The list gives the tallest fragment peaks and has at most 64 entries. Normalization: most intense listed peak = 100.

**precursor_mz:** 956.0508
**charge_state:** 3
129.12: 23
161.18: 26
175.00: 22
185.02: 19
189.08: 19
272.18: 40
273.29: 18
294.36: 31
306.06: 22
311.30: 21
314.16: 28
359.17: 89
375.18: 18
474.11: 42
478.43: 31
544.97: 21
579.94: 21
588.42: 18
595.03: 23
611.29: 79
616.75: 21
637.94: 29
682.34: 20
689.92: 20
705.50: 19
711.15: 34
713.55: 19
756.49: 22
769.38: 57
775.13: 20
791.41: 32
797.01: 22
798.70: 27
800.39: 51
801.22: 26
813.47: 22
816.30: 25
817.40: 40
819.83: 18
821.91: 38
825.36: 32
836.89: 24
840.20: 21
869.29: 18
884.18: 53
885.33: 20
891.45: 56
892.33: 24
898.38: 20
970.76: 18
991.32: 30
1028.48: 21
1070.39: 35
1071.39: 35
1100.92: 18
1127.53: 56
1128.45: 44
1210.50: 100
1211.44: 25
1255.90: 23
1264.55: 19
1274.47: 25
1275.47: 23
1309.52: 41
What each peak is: no assignments
Candidate: not identified
Neutral mass: 2865.131 Da

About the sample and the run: The sample originates from Mus musculus. Conditions of this sample: material: endothelial cells. Acquired on Orbitrap Fusion Lumos. MS2 resolution: low (0.5 m/z tolerance).